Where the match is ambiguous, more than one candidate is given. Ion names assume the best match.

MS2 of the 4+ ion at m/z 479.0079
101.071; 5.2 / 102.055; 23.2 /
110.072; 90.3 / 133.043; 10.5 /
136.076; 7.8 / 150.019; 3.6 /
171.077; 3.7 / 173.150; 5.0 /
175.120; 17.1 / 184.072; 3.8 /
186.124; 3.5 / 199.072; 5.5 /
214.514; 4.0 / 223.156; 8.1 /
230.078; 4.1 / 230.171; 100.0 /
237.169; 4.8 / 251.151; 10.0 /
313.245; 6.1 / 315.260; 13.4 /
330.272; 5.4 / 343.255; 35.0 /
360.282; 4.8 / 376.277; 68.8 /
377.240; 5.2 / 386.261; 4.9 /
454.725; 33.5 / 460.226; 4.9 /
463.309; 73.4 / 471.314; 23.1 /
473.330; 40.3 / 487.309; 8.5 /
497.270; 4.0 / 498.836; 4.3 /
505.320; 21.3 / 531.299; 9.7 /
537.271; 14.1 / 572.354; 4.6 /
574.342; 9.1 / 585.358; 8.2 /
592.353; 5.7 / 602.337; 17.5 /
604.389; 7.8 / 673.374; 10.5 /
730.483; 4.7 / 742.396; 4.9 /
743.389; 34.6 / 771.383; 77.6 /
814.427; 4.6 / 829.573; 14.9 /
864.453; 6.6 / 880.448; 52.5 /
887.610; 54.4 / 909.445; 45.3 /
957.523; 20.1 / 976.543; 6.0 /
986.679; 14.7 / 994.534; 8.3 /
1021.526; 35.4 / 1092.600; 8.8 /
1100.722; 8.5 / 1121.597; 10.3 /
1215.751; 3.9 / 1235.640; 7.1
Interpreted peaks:
- 102.055: immonium E
- 110.072: immonium H
- 133.043: immonium C(cam)
- 230.171: intact tag
- 376.277: y1
- 377.240: b1
- 454.725: b5 2+
- 463.309: y2
- 537.271: b2
- 574.342: y3-H2O
- 592.353: y3
- 743.389: a4
- 771.383: b4
- 1021.526: b6
Match: [+229.1629]-FC[+57.0215]PHHLVNSESK[+229.1629], confident
Molecular formula: C79[13C]8H135N21[15N]2O23S
Calculated mass: 1912.0031 Da
Mass error: -0.3 ppm
Share of listed intensity explained: 49%
Bond coverage: 8 of 11
Protein: DDB1- and CUL4-associated factor 8 (DCAF8, Q5TAQ9)
Residues: 376-387
Organism: Homo sapiens
Stretches of unproven order: P3-H4, V7-S9

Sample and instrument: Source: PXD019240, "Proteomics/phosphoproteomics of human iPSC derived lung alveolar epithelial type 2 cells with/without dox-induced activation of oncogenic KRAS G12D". The biological material was derived from Homo sapiens. Recorded for this sample: strain: iPSC line with NKX2-1 GFP and SFTPC tdTomato reporters; material: iPSC-derived alveolar epithelial type 2 cells; genotype: doxycycline-inducible KRAS G12D in AAVS1; extract: whole proteome; tmt mix: doxycycline vs vehicle. Digestion: trypsin. For these measurements the instrument was Q Exactive HF-X. The software merged each recognised isotope cluster into one peak at charge 1.